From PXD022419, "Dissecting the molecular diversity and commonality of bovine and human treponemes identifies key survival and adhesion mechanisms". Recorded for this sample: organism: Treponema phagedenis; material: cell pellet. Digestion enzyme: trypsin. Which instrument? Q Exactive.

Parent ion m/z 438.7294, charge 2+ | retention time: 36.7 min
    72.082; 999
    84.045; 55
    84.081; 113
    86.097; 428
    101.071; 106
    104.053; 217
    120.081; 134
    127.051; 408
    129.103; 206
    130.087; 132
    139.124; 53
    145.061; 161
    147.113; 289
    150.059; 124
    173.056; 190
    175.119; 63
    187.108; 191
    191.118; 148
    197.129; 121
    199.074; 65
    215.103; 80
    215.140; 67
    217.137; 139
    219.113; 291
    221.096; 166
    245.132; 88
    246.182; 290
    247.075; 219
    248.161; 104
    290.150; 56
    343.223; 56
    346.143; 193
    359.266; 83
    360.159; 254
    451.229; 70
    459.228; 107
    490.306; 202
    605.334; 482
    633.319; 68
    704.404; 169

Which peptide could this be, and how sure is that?
GDVDMIVK (near certain)

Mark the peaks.
72.082 imm(V) | 605.334 y(5) | 86.097 imm(L/I) | 246.182 y(2) | 147.113 y(1) | 360.159 int. DMI | 247.075 int. DM | 104.053 imm(M) | 129.103 y(1)-H2O | 490.306 y(4) | 346.143 int. VDM | 187.108 int. DV-CO | 173.056 b(2) | 704.404 y(6) | 145.061 a(2) | 217.137 int. MI-CO | 130.087 y(1)-NH3 | 84.081 imm(K-NH3) | 459.228 int. VDMI | 245.132 int. MI | 359.266 y(3) | 215.103 int. DV

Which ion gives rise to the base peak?
m/z 72.082 corresponds to imm(V), i.e. the immonium ion of valine.